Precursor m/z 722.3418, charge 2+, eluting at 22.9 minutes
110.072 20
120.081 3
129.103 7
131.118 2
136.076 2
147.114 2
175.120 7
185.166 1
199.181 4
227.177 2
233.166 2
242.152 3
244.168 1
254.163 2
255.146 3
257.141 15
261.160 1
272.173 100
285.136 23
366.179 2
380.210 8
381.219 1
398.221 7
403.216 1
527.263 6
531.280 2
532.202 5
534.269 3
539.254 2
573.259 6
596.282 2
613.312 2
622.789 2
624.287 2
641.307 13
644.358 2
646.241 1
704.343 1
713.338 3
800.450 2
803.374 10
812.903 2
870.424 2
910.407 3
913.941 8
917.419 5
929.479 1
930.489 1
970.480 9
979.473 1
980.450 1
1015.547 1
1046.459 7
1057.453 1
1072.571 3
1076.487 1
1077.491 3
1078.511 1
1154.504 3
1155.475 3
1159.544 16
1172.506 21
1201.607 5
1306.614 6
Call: HFIENPGDFDPR (99%)
Modified residues: none; Molecular formula: C65H90N18O20; Calculated monoisotopic mass: 1442.6579 Da; Precursor error: +7.7 ppm; Backbone bonds with an ion: 8 of 11
Interpreted peaks:
mz,ion
110.07,immonium H
120.08,immonium F
175.12,y1
233.17,FI-CO internal
254.16,y2-H2O
255.15,y2-NH3
257.14,a2
261.16,FI internal
272.17,y2
285.14,b2
380.21,b3-H2O
398.22,b3
527.26,b4
534.27,y4
613.31,a5
624.29,b5-NH3
641.31,b5
713.34,parent-H2O^2
803.37,y7
910.41,b8
917.42,y8
1046.46,y9
1154.50,b10-H2O
1155.48,b10-NH3
1159.54,y10
1172.51,b10
1306.61,y11

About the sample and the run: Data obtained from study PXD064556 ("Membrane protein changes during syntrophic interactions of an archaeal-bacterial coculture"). The study covers Nitratidesulfovibrio vulgaris str. Hildenborough and Methanococcus maripaludis S2. Sample conditions: material: whole cells; medium: CCMA medium, anaerobic, 37 °C; time: stationary phase. Cleaved with trypsin. Peptides were fragmented with HCD and the spectra were recorded on Orbitrap Exploris 480.